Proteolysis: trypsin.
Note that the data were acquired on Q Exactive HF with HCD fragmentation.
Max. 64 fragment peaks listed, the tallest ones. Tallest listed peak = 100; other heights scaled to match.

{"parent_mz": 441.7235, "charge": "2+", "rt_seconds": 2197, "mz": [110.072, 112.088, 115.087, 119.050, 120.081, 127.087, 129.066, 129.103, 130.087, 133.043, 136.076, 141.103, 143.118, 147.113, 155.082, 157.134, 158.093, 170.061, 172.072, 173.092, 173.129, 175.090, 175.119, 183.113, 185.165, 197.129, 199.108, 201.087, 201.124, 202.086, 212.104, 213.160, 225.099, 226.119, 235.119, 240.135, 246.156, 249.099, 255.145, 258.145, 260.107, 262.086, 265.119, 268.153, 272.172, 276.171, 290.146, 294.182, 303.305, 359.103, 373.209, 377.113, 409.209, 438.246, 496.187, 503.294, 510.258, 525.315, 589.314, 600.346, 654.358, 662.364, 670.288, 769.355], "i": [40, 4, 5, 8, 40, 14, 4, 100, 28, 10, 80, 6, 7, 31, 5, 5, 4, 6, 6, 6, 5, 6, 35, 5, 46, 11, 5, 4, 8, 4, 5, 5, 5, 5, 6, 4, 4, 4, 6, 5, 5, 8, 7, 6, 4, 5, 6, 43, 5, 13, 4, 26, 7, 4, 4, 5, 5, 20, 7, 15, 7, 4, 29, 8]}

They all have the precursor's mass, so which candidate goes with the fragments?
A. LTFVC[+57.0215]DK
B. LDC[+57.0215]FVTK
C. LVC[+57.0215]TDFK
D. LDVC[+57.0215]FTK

Candidate C.

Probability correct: 0.99
Fragment assignments:
immonium F: 120.081
y1-H2O: 129.103
y1-NH3: 130.087
immonium C(cam): 133.043
y1: 147.113
a2: 185.165
b2: 213.160
y2-H2O: 276.171
y2: 294.182
C[+57.0215]TD-H2O internal: 359.103
C[+57.0215]TD internal: 377.113
y3: 409.209
y4: 510.258
y5: 670.288
y6: 769.355